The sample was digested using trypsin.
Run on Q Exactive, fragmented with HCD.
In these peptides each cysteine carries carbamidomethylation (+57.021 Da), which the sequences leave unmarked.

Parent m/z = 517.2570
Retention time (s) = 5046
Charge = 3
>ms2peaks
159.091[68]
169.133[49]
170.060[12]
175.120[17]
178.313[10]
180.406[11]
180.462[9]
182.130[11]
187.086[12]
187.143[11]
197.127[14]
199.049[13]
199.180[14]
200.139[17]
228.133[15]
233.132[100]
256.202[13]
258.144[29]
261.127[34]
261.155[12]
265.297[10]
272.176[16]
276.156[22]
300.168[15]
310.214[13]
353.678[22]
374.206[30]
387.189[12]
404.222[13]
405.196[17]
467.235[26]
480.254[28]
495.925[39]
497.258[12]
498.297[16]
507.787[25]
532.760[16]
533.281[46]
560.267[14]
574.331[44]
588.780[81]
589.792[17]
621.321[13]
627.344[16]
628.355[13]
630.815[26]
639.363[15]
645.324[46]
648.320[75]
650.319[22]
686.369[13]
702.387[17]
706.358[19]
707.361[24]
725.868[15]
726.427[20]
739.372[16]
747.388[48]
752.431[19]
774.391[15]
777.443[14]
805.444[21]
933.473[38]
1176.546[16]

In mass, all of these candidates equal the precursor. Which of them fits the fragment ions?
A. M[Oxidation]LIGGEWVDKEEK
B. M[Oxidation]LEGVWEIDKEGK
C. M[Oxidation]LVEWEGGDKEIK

Pick A, M[Oxidation]LIGGEWVDKEEK.

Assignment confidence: near certain
Explained peaks: imm(W) at 159.09; b2-64 at 197.13; internal IGG at 228.13; a2 at 233.13; y2-18 at 258.14; b2 at 261.13; y2 at 276.16; b3-64 at 310.21; b3 at 374.21; y3-18 at 387.19; y3 at 405.20; y7^2 at 467.24; p-64^3 at 495.93; y9^2 at 560.27; y10^2 at 588.78; y11^2 at 645.32; y5 at 648.32; b7-64 at 739.37; y6 at 747.39; y7 at 933.47; y10 at 1176.55